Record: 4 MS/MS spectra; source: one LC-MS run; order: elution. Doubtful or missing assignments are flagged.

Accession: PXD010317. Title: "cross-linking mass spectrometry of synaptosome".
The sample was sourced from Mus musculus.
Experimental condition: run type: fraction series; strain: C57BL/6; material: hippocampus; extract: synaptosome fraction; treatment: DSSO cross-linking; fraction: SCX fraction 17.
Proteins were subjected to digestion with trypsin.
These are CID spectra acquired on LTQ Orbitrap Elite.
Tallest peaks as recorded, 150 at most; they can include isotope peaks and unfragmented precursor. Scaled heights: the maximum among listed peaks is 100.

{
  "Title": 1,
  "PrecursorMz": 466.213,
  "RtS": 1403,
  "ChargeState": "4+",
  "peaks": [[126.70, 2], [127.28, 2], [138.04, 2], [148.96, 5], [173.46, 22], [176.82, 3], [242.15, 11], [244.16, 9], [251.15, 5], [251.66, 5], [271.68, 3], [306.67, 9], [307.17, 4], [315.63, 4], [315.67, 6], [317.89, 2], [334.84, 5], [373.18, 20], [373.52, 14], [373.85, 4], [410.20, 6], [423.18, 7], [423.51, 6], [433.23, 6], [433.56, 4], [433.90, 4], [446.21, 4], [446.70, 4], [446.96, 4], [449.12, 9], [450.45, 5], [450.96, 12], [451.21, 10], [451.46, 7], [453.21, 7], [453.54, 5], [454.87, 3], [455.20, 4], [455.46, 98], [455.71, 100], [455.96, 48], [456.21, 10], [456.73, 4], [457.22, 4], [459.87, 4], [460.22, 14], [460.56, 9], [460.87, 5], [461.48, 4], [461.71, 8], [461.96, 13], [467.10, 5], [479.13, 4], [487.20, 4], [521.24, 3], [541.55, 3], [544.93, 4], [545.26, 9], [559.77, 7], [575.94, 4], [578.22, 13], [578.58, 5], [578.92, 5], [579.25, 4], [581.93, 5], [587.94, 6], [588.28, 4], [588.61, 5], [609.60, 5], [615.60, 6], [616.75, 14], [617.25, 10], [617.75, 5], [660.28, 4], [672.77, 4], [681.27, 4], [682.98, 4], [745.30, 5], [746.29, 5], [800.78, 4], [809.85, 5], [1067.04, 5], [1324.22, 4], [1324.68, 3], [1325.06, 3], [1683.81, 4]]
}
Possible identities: not identified
Neutral mass: 1860.823 Da

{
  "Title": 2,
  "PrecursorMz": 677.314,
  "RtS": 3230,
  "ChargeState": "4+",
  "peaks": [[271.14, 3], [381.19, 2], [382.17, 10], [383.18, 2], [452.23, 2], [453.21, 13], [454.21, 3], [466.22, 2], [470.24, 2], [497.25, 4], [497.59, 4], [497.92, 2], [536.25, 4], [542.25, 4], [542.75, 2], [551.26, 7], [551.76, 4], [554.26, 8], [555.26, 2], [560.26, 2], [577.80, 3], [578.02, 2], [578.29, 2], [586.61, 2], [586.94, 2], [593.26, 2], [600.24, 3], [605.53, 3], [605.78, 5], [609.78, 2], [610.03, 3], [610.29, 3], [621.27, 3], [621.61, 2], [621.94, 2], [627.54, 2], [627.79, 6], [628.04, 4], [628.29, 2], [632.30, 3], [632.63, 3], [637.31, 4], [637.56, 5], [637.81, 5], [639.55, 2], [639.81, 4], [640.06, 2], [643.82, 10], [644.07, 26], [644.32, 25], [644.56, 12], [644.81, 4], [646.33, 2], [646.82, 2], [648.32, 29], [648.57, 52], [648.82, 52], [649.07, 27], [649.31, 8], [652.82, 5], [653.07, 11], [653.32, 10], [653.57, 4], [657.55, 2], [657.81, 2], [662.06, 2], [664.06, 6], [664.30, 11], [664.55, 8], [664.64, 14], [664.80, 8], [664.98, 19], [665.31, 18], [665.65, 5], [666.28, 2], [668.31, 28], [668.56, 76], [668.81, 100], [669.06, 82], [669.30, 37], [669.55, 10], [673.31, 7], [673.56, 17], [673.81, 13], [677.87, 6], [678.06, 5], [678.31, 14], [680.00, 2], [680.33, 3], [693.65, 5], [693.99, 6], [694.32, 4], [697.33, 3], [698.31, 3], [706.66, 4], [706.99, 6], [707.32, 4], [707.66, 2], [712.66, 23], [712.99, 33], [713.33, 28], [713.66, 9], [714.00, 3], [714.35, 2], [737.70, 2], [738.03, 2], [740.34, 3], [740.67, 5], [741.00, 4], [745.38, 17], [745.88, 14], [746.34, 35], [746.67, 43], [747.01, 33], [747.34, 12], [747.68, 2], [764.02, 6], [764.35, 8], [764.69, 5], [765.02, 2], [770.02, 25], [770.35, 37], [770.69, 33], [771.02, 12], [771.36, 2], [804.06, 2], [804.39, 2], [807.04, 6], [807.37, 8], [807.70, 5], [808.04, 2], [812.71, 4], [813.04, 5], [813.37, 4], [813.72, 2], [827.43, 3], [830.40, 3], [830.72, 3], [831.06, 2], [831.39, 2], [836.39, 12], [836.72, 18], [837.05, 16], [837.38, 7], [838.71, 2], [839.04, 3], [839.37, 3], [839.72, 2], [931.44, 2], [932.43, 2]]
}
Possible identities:
#1 QAAQATGSPHTS(+79.97)PTHGGGRPMPMPVR (65%)
#2 QAAQATGSPHT(+79.97)SPTHGGGRPMPMPVR (20%)
#3 QAAQATGS(+79.97)PHTSPTHGGGRPMPMPVR (5%)
The site of the modification is ambiguous.
Neutral mass: 2705.227 Da
Labelled peaks for the first candidate: y7 (827.43) | y11 2+ (577.80) | y12 2+ (646.33) | y14 2+ (745.38) | y14 3+ (497.25) | y16 3+ (586.61) | y17 3+ (632.30) | y19 3+ (693.65) | y20 3+ (712.66) | y21 3+ (746.34) | y22 3+ (770.02) | y23 3+ (812.71) | y23 4+ (609.78) | y24 3+ (836.39) | y24 4+ (627.54) | b3 (271.14) | b5 (470.24) | y12-NH3 2+ (637.81) | b4-H2O (381.19) | b4-NH3 (382.17) | b5-H2O (452.23) | b5-NH3 (453.21) | b6-NH3 (554.26) | b7-H2O (610.29) | b8-H2O (697.33) | b8-NH3 (698.31) | b10-H2O (931.44) | b10-NH3 (932.43) | b10-H2O 2+ (466.22) | b12-H3PO4 2+ (560.26) | b12-H2O 2+ (600.24) | p-H3PO4 4+ (652.82) | b4-NH3 iso1 (383.18) | b5-NH3 iso1 (454.21) | y14 3+ iso1 (497.59) | y14 3+ iso2 (497.92) | b6-NH3 iso1 (555.26) | y16 3+ iso1 (586.94) | y23 4+ iso1 (610.03) | y24 4+ iso1 (627.79) | y24 4+ iso2 (628.04) | y24 4+ iso3 (628.29) | y17 3+ iso1 (632.63) | p-H3PO4 4+ iso1 (653.07) | p-H3PO4 4+ iso2 (653.32) | p-H3PO4 4+ iso3 (653.57) | y19 3+ iso1 (693.99) | y19 3+ iso2 (694.32) | y20 3+ iso1 (712.99) | y20 3+ iso2 (713.33) | y20 3+ iso3 (713.66) | y14 2+ iso1 (745.88) | y21 3+ iso1 (746.67) | y21 3+ iso2 (747.01) | y21 3+ iso3 (747.34) | y22 3+ iso1 (770.35) | y22 3+ iso2 (770.69) | y22 3+ iso3 (771.02) | y24 3+ iso1 (836.72) | y24 3+ iso2 (837.05) | y24 3+ iso3 (837.38)

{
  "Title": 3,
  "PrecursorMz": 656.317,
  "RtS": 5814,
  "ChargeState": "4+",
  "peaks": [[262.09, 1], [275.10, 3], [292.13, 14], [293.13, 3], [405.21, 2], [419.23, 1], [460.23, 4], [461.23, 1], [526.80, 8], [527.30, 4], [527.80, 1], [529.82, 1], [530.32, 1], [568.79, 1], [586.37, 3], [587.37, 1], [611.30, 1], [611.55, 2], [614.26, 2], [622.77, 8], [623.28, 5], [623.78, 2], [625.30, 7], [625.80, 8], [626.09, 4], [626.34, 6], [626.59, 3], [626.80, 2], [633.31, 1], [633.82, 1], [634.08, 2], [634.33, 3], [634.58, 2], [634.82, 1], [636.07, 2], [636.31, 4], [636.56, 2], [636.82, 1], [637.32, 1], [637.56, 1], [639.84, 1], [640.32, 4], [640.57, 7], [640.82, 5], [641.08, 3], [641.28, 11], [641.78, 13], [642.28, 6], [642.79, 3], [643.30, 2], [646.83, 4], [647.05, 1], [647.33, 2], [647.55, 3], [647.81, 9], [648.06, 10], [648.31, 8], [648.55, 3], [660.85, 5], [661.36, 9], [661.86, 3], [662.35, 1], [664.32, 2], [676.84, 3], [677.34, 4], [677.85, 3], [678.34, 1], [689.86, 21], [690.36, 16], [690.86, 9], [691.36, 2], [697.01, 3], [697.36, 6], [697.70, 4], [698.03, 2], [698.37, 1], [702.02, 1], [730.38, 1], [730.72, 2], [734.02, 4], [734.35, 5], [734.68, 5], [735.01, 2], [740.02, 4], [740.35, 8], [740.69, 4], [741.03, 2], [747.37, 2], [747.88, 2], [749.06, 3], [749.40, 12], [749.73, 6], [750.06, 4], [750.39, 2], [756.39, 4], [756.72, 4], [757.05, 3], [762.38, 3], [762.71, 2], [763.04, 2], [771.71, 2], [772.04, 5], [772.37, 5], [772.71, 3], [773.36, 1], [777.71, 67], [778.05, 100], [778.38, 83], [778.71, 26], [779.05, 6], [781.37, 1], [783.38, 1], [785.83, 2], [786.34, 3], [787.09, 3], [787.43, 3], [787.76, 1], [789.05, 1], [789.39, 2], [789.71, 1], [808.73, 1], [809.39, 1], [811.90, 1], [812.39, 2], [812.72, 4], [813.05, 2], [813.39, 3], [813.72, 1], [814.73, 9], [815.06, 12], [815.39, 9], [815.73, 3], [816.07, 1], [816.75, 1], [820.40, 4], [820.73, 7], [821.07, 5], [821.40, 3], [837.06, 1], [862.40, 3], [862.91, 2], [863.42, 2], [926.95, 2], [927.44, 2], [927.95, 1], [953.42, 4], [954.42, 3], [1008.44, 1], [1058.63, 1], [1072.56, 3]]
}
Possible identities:
#1 YQLS(+27.99)IHETEDPNDNRYLLVM(+15.99)K (80%)
#2 YQLSIHET(+27.99)EDPNDNRYLLVM(+15.99)K (5%)
The site of the modification is ambiguous.
Protein's organism: Mus musculus
Neutral mass: 2621.239 Da
Labelled peaks for the first candidate: y8 2+ (526.80) | y11 2+ (689.86) | y12 2+ (747.37) | y13 2+ (811.90) | y15 2+ (926.95) | y18 3+ (740.02) | y19 3+ (777.71) | y20 3+ (820.40) | b2 (292.13) | b3 (405.21) | b10 2+ (622.77) | b13 2+ (785.83) | b2-NH3 (275.10) | p-CH4SO 4+ (640.32) | b2 iso1 (293.13) | y8 2+ iso1 (527.30) | y8 2+ iso2 (527.80) | b10 2+ iso1 (623.28) | b10 2+ iso2 (623.78) | p-CH4SO 4+ iso1 (640.57) | p-CH4SO 4+ iso2 (640.82) | y11 2+ iso1 (690.36) | y11 2+ iso2 (690.86) | y11 2+ iso3 (691.36) | y18 3+ iso1 (740.35) | y18 3+ iso2 (740.69) | y18 3+ iso3 (741.03) | y12 2+ iso1 (747.88) | y19 3+ iso1 (778.05) | y19 3+ iso2 (778.38) | y19 3+ iso3 (778.71) | b13 2+ iso1 (786.34) | y13 2+ iso1 (812.39) | y20 3+ iso1 (820.73) | y20 3+ iso2 (821.07) | y20 3+ iso3 (821.40) | y15 2+ iso1 (927.44) | y15 2+ iso2 (927.95)

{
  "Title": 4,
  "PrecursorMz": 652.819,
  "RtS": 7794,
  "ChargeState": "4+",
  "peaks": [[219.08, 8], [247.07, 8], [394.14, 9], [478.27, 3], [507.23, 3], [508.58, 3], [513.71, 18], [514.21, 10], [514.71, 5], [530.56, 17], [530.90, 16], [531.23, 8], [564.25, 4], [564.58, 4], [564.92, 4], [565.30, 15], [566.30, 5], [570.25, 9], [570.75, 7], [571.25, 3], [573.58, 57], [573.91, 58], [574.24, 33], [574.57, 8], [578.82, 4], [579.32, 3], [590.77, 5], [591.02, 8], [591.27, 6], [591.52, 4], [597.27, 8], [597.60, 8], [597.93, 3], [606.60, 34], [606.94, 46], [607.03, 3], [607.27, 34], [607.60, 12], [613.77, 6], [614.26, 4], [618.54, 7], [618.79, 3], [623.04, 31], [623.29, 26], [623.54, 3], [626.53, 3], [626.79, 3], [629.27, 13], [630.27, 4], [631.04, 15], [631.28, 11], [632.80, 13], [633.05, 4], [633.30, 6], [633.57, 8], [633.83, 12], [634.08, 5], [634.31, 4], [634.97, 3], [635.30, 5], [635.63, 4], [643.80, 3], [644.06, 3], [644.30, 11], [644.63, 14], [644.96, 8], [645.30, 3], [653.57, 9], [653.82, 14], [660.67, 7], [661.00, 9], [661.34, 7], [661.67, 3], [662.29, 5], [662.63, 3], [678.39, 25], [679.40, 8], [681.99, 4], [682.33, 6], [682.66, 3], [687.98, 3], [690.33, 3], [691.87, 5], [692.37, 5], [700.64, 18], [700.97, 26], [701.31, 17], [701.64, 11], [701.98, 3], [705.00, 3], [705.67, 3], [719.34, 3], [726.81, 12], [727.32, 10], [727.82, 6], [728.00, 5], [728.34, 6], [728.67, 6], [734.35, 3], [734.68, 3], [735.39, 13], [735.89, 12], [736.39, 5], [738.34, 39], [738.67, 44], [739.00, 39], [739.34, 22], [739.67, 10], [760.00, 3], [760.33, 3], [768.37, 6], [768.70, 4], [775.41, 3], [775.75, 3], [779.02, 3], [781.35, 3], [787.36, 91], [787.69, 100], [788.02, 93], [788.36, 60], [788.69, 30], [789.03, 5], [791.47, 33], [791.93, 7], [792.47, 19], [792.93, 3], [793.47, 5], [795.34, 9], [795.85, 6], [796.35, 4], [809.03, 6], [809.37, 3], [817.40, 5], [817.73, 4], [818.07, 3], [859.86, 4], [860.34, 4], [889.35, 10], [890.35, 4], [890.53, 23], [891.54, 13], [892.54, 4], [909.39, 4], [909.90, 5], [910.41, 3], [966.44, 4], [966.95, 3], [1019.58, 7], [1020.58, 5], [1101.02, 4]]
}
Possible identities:
#1 C(+39.99)LRTDMEHLSPEHEVILSSMIK (70%)
Neutral mass: 2607.247 Da
Labelled peaks: y4 (478.27) | y5 (565.30) | y6 (678.39) | y7 (791.47) | y8 (890.53) | y9 (1019.58) | y10 2+ (578.82) | y12 2+ (691.87) | y13 2+ (735.39) | y14 2+ (791.93) | y17 3+ (660.67) | b5 (629.27) | b7 (889.35) | b8 2+ (513.71) | b9 2+ (570.25) | b10 2+ (613.77) | b11 2+ (662.29) | b12 2+ (726.81) | b13 2+ (795.34) | b13 3+ (530.56) | b14 2+ (859.86) | b14 3+ (573.58) | b15 3+ (606.60) | b16 3+ (644.30) | b17 3+ (681.99) | b8 2+ iso1 (514.21) | b8 2+ iso2 (514.71) | b13 3+ iso1 (530.90) | b13 3+ iso2 (531.23) | y5 iso1 (566.30) | b9 2+ iso1 (570.75) | b9 2+ iso2 (571.25) | b14 3+ iso1 (573.91) | b14 3+ iso2 (574.24) | b15 3+ iso1 (606.94) | b15 3+ iso2 (607.27) | b15 3+ iso3 (607.60) | b5 iso1 (630.27) | b16 3+ iso1 (644.63) | b16 3+ iso2 (644.96) | b16 3+ iso3 (645.30) | y17 3+ iso1 (661.00) | y17 3+ iso2 (661.34) | y17 3+ iso3 (661.67) | y6 iso1 (679.40) | b17 3+ iso1 (682.33) | b17 3+ iso2 (682.66) | y12 2+ iso1 (692.37) | b12 2+ iso1 (727.32) | b12 2+ iso2 (727.82) | y13 2+ iso1 (735.89) | y13 2+ iso2 (736.39) | y7 iso1 (792.47) | y7 iso2 (793.47) | b7 iso1 (890.35) | y8 iso1 (891.54) | y8 iso2 (892.54) | y9 iso1 (1020.58)